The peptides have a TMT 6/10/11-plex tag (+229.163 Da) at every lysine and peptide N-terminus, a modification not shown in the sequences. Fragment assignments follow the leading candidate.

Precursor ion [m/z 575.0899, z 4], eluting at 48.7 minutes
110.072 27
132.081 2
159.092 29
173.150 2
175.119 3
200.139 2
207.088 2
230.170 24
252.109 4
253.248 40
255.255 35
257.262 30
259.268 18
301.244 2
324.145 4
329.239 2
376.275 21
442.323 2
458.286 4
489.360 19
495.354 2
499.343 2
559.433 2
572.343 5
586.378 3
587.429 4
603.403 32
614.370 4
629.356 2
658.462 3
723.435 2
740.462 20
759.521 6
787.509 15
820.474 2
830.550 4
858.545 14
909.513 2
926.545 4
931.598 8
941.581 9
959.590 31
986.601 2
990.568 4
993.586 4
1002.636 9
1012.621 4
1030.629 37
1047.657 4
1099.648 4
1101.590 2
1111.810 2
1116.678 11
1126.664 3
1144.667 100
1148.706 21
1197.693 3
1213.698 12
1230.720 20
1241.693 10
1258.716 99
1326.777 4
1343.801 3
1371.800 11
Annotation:
ion	m/z
y1 +K	376.28
y2 +L	489.36
y3 +N	603.40
y4 +H	740.46
y5 +W	926.55
b1 +K	587.43
b2 +A	658.46
b3 +E	787.51
b4 +A	858.55
b5 +T	959.59
b6 +A	1030.63
b7 +N	1144.67
b8 +N	1258.72
b9 +I	1371.80
y3-17	586.38
y4-17	723.44
y5-17	909.51
b5-18	941.58
b6-18	1012.62
b7-18	1126.66
b8-17	1241.69
a1	559.43
a4	830.55
a5	931.60
a6	1002.64
a7	1116.68
a8	1230.72
a9	1343.80
int(HN)	252.11
int(WH)	324.15
Imm-H	110.07
Imm-W	159.09
whole tag	230.17
Sequence: KAEATANNIWHNLK
Confidence: very high, 99%
Modifications: only the fixed ones | Formula: C95[13C]12H172N25[15N]3O27 | Theoretical neutral mass: 2296.3260 Da | Intensity explained: 72% | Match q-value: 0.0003 | Source protein: GRAM domain-containing protein (KIW84_033158, A0A9D5B3C0) | Residues: 109-122 | Protein's organism: Pisum sativum | Neutral mass: 2296.330 Da

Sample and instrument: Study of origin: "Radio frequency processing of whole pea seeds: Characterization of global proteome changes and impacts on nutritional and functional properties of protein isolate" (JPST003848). Species sampled: Lathyrus oleraceus subsp. oleraceus. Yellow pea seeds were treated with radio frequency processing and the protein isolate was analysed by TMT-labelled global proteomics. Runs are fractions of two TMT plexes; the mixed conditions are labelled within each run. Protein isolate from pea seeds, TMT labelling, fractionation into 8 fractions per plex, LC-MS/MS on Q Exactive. Recorded for this sample: material: seed protein isolate. Proteolytic enzyme: trypsin. MS instrument: Q Exactive.